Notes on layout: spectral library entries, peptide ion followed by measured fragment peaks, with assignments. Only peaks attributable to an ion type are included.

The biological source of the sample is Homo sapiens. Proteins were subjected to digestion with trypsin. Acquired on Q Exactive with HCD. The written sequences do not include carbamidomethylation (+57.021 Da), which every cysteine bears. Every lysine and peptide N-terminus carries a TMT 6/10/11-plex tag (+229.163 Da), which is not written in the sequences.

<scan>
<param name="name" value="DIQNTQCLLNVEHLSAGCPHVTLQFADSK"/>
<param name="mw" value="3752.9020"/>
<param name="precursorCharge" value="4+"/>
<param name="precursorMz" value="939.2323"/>
<peak_mz>101.071 110.071 133.043 207.123 230.169 235.118 267.108 345.196 376.275 456.242 458.280 463.307 578.334 586.339 649.371 700.382 796.439 801.428 897.952 924.497 929.487 1037.582 1089.517 1138.627 1142.051 1202.604 1237.699 1315.688 1429.722</peak_mz>
<ab>16 93 33 52 86 26 13 19 75 17 19 100 35 40 46 39 57 32 17 36 42 26 34 56 18 26 16 15 13</ab>
<ion>"imm(Q)" "imm(H)" "imm(C(cam))" "int(PH-28)" "tag ion" "int(PH)" "int(EH)" "b(1)" "y(1)" "int(LNVE)" "b(2)" "y(2)" "y(3)" "b(3)" "y(4)" "b(4)" "y(5)" "b(5)" "b(13)^2" "y(6)" "b(6)" "y(7)" "b(7)" "y(8)" "b(18)^2" "b(8)" "y(9)" "b(9)" "b(10)"</ion>
</scan>
Assignment confidence: 99%

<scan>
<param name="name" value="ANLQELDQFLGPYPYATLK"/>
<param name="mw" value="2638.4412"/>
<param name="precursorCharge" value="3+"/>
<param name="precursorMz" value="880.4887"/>
<peak_mz>101.071 102.055 120.080 136.075 155.081 229.117 230.168 233.127 244.092 258.107 261.122 301.205 318.143 332.159 340.148 357.175 358.157 376.274 415.196 415.249 433.206 452.277 461.282 489.358 500.338 528.332 590.405 628.395 643.431 656.391 661.442 757.437 768.406 785.432 824.504 870.520 898.516 903.547 921.557 996.518 1013.542 1084.620 1113.605 1141.601 1181.673 1238.694 1260.674 1288.670 1401.755 1458.774</peak_mz>
<ab>19 12 72 27 43 11 32 92 19 5 43 9 10 23 8 7 5 64 12 27 7 6 19 38 13 40 65 7 5 63 63 11 8 100 25 5 27 6 92 5 64 8 9 48 14 21 8 19 7 7</ab>
<ion>"imm(Q)" "imm(E)" "imm(F)" "imm(Y)" "int(GP)" "int(LD)" "tag ion" "int(PY-28)" "int(DQ)" "int(QE)" "int(PY)" "b(1)" "int(GPY)" "int(PYA)" "int(ELD-18)" "int(LDQ)" "int(ELD)" "y(1)" "int(GPYP)" "b(2)" "int(PYAT)" "y(6)-18^2" "y(6)^2" "y(2)" "a(3)" "b(3)" "y(3)" "a(4)" "y(4)-18" "b(4)" "y(4)" "a(5)" "b(5)-17" "b(5)" "y(5)" "a(6)" "b(6)" "y(6)-18" "y(6)" "b(7)-17" "b(7)" "y(7)" "a(8)" "b(8)" "y(8)" "y(9)" "a(9)" "b(9)" "b(10)" "b(11)"</ion>
</scan>
Assignment confidence: 99%